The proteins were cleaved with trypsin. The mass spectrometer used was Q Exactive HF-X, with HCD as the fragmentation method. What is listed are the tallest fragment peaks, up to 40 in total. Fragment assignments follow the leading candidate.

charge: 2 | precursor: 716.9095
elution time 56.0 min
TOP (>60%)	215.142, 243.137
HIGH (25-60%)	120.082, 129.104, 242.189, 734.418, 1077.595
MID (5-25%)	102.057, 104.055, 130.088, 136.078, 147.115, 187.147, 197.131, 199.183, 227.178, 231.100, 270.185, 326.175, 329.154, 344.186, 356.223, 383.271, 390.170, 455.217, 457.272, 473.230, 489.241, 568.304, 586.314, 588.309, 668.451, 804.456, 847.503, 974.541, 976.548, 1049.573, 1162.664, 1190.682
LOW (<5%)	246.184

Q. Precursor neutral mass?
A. Take the m/z, subtract 1.00728, multiply what remains by 2, and you get 1431.804 Da.

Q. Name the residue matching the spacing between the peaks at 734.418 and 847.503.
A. Delta = 113.085; match: leucine or isoleucine (L/I) (residue mass 113.084).

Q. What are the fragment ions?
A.
- 147.115: y1
- 246.184: y2
- 734.418: y6
- 847.503: y7
- 976.548: y8
- 1077.595: y9
- 1190.682: y10
- 243.137: b2
- 356.223: b3
- 457.272: b4
- 586.314: b5
- 129.104: y1-H2O
- 130.088: y1-NH3
- 568.304: b5-H2O
- 215.142: a2
- 231.100: TE internal
- 326.175: EIT-H2O internal
- 344.186: EIT internal
- 390.170: PYE internal
- 473.230: EITE internal
- 489.241: PYEV internal
- 588.309: PYEVV internal
- 102.057: immonium E
- 136.078: immonium Y

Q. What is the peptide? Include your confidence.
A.
1. IEITELPYEVVK | 99%

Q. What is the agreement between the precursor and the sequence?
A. The calculated m/z comes out at 716.9003, for an error of +12.8 ppm.

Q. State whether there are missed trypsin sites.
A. No, none.